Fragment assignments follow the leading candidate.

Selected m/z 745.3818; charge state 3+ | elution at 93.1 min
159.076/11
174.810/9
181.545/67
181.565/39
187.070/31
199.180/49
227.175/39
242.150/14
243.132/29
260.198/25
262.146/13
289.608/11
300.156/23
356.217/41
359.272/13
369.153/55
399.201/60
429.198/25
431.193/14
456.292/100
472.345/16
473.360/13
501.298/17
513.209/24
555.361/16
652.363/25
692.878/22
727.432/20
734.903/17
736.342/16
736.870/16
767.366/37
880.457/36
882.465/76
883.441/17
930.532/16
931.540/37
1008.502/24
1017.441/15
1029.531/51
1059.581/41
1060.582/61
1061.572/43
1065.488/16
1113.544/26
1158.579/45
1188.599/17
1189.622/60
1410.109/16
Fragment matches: 767.37 y6; 880.46 y7; 243.13 b2; 1113.54 b10; 429.20 b4; 1008.50 y8; 300.16 b3; 262.15 y2
Putative peptide: ELGEKADELQLQLFQTESR 90%
Calculated mass: 2233.1226 Da; Precursor mass error: +0.4 ppm; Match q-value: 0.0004; Protein: Caspase recruitment domain-containing protein 9 (Card9, A2AIV8); Protein positions: 387-405; Measured neutral mass: 2233.124 Da; Residues whose order the peaks leave open: E1-L2, K5-Q10, F14-E17, S18-R19

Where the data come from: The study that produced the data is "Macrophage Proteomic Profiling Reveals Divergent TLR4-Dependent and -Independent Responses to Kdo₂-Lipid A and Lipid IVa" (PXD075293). The sample was taken from Mus musculus. Sample conditions: strain: immortalized bone-marrow-derived macrophages (iBMDM); material: cells; genotype: wild type; treatment: Pam3CSK4 priming then transfected Kdo2-lipid A (double stimulation); time: 6 h priming then 24 h transfection. The peptides come from proteins digested with trypsin. Instrument and fragmentation method: LTQ Orbitrap Elite, HCD.